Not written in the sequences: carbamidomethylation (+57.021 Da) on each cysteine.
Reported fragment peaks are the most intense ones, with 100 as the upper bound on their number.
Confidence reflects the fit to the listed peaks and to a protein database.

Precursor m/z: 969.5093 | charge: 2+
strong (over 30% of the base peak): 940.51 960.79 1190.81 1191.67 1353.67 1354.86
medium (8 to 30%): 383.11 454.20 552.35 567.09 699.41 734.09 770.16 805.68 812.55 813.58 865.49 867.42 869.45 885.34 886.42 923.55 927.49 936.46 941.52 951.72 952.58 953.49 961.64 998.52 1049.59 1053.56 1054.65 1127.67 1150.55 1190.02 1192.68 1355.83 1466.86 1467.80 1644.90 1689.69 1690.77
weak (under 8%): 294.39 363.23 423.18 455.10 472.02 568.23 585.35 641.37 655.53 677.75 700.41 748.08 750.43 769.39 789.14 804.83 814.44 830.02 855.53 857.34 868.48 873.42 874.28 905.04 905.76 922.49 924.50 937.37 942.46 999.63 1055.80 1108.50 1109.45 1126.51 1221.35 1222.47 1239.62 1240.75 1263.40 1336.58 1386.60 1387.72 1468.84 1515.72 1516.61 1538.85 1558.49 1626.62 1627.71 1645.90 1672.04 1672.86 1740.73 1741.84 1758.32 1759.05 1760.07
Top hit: EAEAAIYHLQLFEELR[+6.0201]
ID confidence: 0.99
Other possibilities: none close
Modified residues: a heavy SILAC label on R16 | Calculated mass: 1936.9990 Da | Share of listed intensity explained: 56% | Source protein: Pyruvate kinase PKM (Pkm, P52480) | Protein positions: 384-399 | Precursor neutral mass: 1937.004 Da
Ion assignments:
| m/z | ion |
|---|---|
| 960.79 | p-H2O(2+) |
| 1353.67 | y10 |
| 1190.81 | y9 |
| 1191.67 | y9 13C |
| 940.51 | y7 |
| 1053.56 | y8 |
| 699.41 | y5 |
| 1054.65 | y8 13C |
| 812.55 | y6 |
| 941.52 | y7 13C |
| 454.20 | b5-H2O |
| 734.09 | y11(2+) |
| 567.09 | b6-H2O |
| 885.34 | b8 |
| 998.52 | b9 |
| 383.11 | b4-H2O |
| 813.58 | y6 13C |
| 867.42 | b8-H2O |
| 923.55 | y7-NH3 |
| 869.45 | y14(2+) |
| 1644.90 | b14 |
| 1466.86 | y11 |
| 552.35 | y4 |
| 886.42 | b8 13C |
| 700.41 | y5 13C |
| 1239.62 | b11 |
| 769.39 | y12(2+) |
| 1627.71 | b14-NH3 |
| 1386.60 | b12 |
| 1126.51 | b10 |
| 455.10 | b5-H2O 13C |
| 1240.75 | b11 13C |
| 568.23 | b6-H2O 13C |
| 585.35 | b6 |
| 999.63 | b9 13C |
| 1109.45 | b10-NH3 |
| 905.04 | y15(2+) |
| 423.18 | y3 |
| 1108.50 | b10-H2O |
| 1740.73 | b15-NH3 |
| 924.50 | y7-NH3 13C |
| 1645.90 | b14 13C |
| 1387.72 | b12 13C |
| 472.02 | b5 |
| 922.49 | y7-H2O |
| 1515.72 | b13 |
| 294.39 | y2 |
| 1741.84 | b15-NH3 13C |

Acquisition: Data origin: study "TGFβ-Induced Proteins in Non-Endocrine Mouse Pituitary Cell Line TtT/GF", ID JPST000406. Species: Mus musculus. Sample conditions: strain: TtT/GF; material: cultured cells; silac mix: vehicle (light) and SB431542 TGFβ receptor I inhibitor (heavy); fraction: fraction 3. For digestion, trypsin was used. Instrument: LTQ Orbitrap. The fragment scans are low resolution (about ±0.5 m/z).